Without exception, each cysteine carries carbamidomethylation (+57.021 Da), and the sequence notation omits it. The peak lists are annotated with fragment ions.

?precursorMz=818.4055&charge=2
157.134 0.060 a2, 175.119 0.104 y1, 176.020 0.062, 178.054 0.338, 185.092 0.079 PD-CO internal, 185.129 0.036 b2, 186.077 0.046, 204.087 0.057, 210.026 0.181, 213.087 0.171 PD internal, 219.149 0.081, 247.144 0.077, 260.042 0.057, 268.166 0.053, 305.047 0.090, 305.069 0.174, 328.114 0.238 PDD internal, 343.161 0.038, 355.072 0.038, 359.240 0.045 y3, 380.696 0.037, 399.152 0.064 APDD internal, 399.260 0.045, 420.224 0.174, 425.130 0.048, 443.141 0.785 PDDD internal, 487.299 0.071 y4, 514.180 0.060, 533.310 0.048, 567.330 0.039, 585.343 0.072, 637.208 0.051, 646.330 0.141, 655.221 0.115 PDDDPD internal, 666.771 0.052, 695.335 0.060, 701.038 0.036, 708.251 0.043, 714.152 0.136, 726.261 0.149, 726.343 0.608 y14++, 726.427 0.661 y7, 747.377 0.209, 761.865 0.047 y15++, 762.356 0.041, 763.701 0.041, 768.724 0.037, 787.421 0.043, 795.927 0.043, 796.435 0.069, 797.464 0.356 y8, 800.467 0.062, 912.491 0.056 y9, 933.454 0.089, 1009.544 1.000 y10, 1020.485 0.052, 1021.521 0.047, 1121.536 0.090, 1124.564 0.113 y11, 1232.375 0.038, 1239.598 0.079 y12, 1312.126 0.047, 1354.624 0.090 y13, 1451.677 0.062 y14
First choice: LAPDDDPDAPAAQLAR (almost certain)
Monoisotopic mass: 1634.7900 Da
Precursor mass error: +3.9 ppm
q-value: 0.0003
Protein: ProSAAS (Pcsk1n, Q9QXV0)
Protein's organism: Mus musculus
Observed mass: 1634.796 Da

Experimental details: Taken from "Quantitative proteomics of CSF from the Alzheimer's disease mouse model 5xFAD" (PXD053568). This sample is of Mus musculus origin. Experimental condition: material: cerebrospinal fluid. The proteins underwent trypsin digestion. The measurements used Q Exactive HF as the mass spectrometer and HCD for fragmentation.